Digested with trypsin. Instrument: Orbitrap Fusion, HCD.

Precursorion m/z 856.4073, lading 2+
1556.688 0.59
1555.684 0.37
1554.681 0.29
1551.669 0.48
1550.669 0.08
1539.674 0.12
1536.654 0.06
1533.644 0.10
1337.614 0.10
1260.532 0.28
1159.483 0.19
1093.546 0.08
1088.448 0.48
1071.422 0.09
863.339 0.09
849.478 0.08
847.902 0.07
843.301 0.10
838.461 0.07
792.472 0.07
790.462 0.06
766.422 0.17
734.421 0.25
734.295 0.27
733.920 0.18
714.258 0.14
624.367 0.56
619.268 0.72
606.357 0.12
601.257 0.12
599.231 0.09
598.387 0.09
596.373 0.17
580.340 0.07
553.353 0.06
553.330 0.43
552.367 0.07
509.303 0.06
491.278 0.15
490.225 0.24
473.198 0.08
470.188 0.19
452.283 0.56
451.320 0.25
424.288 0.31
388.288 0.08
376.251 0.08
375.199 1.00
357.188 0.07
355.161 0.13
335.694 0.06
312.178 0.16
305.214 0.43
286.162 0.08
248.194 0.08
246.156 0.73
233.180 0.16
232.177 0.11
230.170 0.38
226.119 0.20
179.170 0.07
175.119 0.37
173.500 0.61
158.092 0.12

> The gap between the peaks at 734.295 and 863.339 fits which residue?
The spacing of 129.044 matches glutamate (E), whose residue mass is 129.043.

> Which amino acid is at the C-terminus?
Arginine, R.

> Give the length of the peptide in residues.
Peptide length = 12 residues.

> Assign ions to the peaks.
175.119 is y1 | 246.156 is y2 | 375.199 is y3 | 490.225 is y4 | 619.268 is y5 | 734.295 is y6 | 863.339 is y7 | 1088.448 is y9 | 1159.483 is y10 | 1260.532 is y11 | 452.283 is b1 | 553.330 is b2 | 624.367 is b3 | 849.478 is b5 | 1093.546 is b7 | 1337.614 is b9 | 158.092 is y1-NH3 | 357.188 is y3-H2O | 473.198 is y4-NH3 | 601.257 is y5-H2O | 1071.422 is y9-NH3 | 606.357 is b3-H2O | 424.288 is a1 | 596.373 is a3 | 847.902 is parent-NH3^2 | 226.119 is int(PQ) | 355.161 is int(PQE) | 470.188 is int(PQED) | 599.231 is int(PQEDE) | 714.258 is int(PQEDED) | 305.214 is tag ion

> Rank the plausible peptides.
[TMTpro]-FTAPQEDEDEAR, very high, 99%

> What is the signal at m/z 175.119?
What appears at m/z 175.119 is y1, namely the last residue (R), charge 1+.

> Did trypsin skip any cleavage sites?
It has none.

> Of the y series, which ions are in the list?
y1, y2, y3, y4, y5, y6, y7, y9, y10 and y11.